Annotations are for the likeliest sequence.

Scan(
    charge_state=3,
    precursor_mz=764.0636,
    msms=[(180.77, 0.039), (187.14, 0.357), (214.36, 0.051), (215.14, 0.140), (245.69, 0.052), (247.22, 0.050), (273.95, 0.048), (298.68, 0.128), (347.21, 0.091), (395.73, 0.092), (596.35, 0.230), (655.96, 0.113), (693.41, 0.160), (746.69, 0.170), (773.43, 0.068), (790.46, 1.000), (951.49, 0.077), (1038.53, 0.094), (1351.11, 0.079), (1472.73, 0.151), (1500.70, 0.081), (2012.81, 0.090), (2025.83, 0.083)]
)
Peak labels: {"y8": 790.46, "a2": 187.14, "y6": 596.35, "y7": 693.41, "b2": 215.14, "y6++": 298.68, "y21++": 1038.53, "y8++": 395.73, "y7++": 347.21, "y19++": 951.49, "y8-NH3": 773.43}
Proposed sequence: TLSSPSNRPSGETSVPPPPAVGR
Posterior probability: 60%
Neutral mass: 2289.169 Da

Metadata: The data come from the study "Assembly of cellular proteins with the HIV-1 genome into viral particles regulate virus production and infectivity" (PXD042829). Taxonomy: Homo sapiens. Sample details: strain: Jurkat Flp-In T-REx; material: GFP-trap immunoprecipitate from cell lysate. Proteins were cut into peptides with trypsin. MS instrument: Q Exactive. Fragment m/z values are singly charged equivalents where a charge could be assigned, and as recorded otherwise.